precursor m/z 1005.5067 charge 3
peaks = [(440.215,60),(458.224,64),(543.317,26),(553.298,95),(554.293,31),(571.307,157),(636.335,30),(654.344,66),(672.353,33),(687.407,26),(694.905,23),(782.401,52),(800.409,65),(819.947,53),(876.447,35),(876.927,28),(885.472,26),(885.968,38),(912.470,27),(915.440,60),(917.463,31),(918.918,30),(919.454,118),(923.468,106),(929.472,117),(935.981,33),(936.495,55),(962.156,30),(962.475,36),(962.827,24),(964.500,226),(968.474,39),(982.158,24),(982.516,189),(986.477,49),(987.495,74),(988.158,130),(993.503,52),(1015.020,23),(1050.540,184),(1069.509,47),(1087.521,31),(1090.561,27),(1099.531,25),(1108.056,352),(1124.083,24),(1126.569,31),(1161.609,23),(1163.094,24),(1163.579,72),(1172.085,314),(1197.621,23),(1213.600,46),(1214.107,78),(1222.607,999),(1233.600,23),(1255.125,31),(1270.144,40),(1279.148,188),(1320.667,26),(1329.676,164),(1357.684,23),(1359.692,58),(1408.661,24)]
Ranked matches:
* IDQTLTQDATGTMSYLQFEALGLDRVK (secure, 99%)
Molecular formula: C131H212N34O45S; Cleavages seen: 14 of 26; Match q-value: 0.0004; Observed mass: 3013.498 Da
Peak labels: 687.407 is y6, 694.905 is y12²⁺, 819.947 is y14²⁺, 885.472 is y15²⁺, 935.981 is y16²⁺, 964.500 is y17²⁺, 1015.020 is y18²⁺, 1050.540 is y19²⁺, 1108.056 is y20²⁺, 1172.085 is y21²⁺, 1222.607 is y22²⁺, 1279.148 is y23²⁺, 1329.676 is y24²⁺, 929.472 is y25³⁺, 458.224 is b4, 571.307 is b5, 672.353 is b6, 800.409 is b7, 915.440 is b8, 986.477 is b9, 1087.521 is b10, 1099.531 is y20-NH3²⁺, 1163.579 is y21-NH3²⁺, 1213.600 is y22-H2O²⁺, 1214.107 is y22-NH3²⁺, 1270.144 is y23-H2O²⁺, 1320.667 is y24-H2O²⁺, 440.215 is b4-H2O, 553.298 is b5-H2O, 654.344 is b6-H2O, 782.401 is b7-H2O, 968.474 is b9-H2O, 1069.509 is b10-H2O, 885.968 is y15²⁺ isotope

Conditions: The peptides come from proteins digested with trypsin. Precursors were fragmented using CID; instrument: LTQ Orbitrap Velos.